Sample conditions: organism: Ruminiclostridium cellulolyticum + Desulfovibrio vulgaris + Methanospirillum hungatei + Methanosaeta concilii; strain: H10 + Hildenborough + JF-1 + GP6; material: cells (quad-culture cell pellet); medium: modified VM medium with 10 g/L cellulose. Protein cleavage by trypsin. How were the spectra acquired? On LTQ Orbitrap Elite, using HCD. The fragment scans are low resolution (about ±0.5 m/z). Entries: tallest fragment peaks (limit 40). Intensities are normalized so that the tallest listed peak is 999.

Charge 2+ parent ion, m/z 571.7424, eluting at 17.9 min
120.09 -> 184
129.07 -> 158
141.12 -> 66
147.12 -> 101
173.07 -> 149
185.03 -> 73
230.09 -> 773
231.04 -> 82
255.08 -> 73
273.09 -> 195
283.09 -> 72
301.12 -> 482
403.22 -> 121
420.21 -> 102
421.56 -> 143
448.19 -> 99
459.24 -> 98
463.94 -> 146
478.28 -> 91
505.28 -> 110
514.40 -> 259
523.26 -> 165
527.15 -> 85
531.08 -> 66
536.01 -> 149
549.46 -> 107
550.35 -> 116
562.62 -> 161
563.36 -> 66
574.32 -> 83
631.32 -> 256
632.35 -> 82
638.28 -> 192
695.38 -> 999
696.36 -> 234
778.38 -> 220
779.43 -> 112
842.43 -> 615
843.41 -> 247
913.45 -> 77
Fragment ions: {"imm(F)": 120.09, "y1-H2O": 129.07, "y1": 147.12, "b2": 173.07, "b3": 230.09, "a4": 273.09, "b4-H2O": 283.09, "b4": 301.12, "a5": 420.21, "b5": 448.19, "b6 or y5-H2O": 505.28, "y11^2+": 514.40, "y5": 523.26, "prec-H2O^2+": 562.62, "y6": 638.28, "y7": 695.38, "y7 13C": 696.36, "b9": 778.38, "b9 13C": 779.43, "y8": 842.43, "y8 13C": 843.41, "y9": 913.45}
Sequence: DGGAFGDGTMSK
Confidence in the match: about even
Other possibilities: DGGAFGDGTM[Oxidation]AK - less likely